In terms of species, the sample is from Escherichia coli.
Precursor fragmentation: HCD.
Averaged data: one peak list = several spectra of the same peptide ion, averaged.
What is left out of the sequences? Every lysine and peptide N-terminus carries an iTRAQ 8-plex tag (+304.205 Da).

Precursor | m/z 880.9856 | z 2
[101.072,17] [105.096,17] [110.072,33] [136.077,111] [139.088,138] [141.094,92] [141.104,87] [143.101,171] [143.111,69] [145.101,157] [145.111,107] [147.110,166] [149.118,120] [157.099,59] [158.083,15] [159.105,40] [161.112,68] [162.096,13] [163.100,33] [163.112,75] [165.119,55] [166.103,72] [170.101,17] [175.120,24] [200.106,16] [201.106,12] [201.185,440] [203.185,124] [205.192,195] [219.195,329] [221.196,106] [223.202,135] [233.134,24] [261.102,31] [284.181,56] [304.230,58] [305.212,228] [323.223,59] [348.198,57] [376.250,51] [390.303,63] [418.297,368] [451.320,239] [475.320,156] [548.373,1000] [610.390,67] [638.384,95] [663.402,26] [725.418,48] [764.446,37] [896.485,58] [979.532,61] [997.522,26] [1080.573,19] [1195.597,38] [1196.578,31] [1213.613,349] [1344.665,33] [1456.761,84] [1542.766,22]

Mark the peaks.
451.320 = y1 +K; 548.373 = y2 +P; 663.402 = y3 +D; 764.446 = y4 +T; 979.532 = y6 +NT; 418.297 = b1 +L; 475.320 = b2 +G; 638.384 = b3 +Y; 725.418 = b4 +S; 896.485 = b6 +GN; 997.522 = b7 +T; 1213.613 = b9 +TD; 1080.573 = b8-H2O; 1195.597 = b9-H2O; 1196.578 = b9-NH3; 390.303 = a1; 610.390 = a3; 136.077 = Y immonium; 305.212 = whole tag

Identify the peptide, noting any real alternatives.
LGYSGNTTDPK
Match probability: 0.99

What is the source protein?
Spermidine/putrescine-binding periplasmic protein (potD, P0AFK9), residues 180 to 190.

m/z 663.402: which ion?
Ion: y3. m/z: 663.402. Corresponds to the last 3 residues (DPK), charge 1+.